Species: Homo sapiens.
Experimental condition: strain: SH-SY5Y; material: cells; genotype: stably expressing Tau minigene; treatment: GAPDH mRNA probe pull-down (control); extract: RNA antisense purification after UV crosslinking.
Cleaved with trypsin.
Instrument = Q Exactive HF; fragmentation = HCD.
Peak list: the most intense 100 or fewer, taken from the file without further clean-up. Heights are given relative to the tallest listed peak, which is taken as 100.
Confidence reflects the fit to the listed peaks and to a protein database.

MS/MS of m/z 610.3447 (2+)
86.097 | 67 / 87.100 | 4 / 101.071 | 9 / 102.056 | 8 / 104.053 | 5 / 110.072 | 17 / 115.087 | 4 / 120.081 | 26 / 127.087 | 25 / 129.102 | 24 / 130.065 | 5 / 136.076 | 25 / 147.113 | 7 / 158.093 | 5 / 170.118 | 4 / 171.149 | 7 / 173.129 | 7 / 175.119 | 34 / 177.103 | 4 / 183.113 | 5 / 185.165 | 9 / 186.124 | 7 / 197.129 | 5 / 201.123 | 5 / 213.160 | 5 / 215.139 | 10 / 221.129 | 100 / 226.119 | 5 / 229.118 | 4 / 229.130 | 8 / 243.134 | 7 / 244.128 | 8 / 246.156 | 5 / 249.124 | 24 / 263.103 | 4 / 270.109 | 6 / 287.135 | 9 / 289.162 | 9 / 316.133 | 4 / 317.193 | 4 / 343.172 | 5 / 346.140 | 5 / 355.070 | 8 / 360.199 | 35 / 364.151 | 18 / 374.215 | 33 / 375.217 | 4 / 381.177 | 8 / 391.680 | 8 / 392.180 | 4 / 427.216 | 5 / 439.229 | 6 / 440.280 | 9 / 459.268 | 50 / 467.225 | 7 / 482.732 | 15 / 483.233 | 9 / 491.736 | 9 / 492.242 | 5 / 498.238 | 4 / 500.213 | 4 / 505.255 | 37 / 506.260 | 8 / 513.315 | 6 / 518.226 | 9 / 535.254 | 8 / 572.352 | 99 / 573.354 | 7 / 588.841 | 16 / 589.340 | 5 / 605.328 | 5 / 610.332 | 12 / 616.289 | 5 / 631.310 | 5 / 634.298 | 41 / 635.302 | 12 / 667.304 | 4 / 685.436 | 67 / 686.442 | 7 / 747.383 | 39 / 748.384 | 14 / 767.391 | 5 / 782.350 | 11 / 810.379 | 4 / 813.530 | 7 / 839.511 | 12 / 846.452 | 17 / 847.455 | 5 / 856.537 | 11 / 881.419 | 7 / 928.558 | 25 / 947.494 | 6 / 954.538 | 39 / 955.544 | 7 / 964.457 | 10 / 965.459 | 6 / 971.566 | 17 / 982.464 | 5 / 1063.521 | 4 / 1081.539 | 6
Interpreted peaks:
- y_1 +R, 175.119
- y_2 +N, 289.162
- y_3 +A, 360.199
- y_4 +V, 459.268
- y_5 +L, 572.352
- y_6 +I, 685.436
- y_7 +K[+43.0058], 856.537
- y_8 +D, 971.566
- b_2 +TF, 249.124
- b_3 +D, 364.151
- b_4 +K[+43.0058], 535.254
- y_1-NH3, 158.093
- y_3-NH3, 343.172
- y_7-NH3, 839.511
- y_8-NH3, 954.538
- b_3-H2O, 346.140
- b_4-NH3, 518.226
- b_5-NH3, 631.310
- a_2, 221.129
- int LV-CO, 185.165
- int LV, 213.160
- int FD, 263.103
- int DK[+43.0058], 287.135
- immonium L/I, 86.097
- immonium F, 120.081
- immonium L/I isotope, 87.100
- y_5 isotope, 573.354
- y_6 isotope, 686.442
- y_8-NH3 isotope, 955.544
Peptide: TFDK[+43.0058]ILVANR
Match confidence: 0.90
Chemical formula: C54H90N16O16
Taxon: Homo sapiens
Observed mass: 1218.675 Da
Order not shown by the fragments: T1-F2